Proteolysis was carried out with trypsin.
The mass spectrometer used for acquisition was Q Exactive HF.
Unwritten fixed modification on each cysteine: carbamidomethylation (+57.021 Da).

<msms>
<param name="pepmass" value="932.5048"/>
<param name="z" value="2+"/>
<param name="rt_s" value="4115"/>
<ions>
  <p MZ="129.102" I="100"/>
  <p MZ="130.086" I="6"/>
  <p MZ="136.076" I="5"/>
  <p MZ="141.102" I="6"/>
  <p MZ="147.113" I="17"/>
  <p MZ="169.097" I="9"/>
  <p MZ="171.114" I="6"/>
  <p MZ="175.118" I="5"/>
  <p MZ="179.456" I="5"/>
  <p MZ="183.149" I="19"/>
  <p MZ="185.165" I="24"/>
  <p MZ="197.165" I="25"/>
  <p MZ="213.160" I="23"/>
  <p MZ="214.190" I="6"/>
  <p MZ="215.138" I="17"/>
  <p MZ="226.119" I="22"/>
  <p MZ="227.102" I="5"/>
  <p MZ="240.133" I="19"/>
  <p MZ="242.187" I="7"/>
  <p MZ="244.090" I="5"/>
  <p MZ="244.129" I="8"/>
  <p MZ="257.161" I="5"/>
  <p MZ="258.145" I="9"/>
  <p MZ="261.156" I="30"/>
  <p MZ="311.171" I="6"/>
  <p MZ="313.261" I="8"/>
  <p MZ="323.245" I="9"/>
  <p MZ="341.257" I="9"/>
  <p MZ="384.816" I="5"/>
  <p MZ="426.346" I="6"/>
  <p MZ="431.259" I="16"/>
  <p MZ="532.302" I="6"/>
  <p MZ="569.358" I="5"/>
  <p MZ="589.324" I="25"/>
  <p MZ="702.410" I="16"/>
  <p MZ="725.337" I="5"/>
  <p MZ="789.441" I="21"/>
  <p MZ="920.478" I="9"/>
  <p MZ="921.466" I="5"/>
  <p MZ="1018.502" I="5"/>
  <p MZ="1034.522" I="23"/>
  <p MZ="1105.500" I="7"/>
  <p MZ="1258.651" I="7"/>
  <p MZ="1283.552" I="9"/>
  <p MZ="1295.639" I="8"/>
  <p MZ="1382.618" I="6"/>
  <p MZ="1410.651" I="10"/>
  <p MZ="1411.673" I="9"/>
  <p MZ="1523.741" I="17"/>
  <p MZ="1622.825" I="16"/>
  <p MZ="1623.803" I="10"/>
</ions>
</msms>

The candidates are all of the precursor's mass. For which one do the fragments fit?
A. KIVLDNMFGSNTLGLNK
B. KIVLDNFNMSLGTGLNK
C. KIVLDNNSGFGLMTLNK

B: KIVLDNFNMSLGTGLNK.

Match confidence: very high
Peak labels: y1-18 = 129.102, y1-17 = 130.086, y1 = 147.113, internal LG = 171.114, internal IV-28 = 185.165, internal IV = 213.160, a2 = 214.190, internal SLG-18 = 240.133, b2 = 242.187, y2-17 = 244.129, internal SLG = 258.145, y2 = 261.156, a3 = 313.261, b3-18 = 323.245, b3 = 341.257, y4 = 431.259, y5 = 532.302, b5 = 569.358, y6 = 589.324, y7 = 702.410, y8 = 789.441, y9 = 920.478, y10 = 1034.522, b11-17 = 1258.651, y12 = 1295.639, y13 = 1410.651, y14 = 1523.741, y15 = 1622.825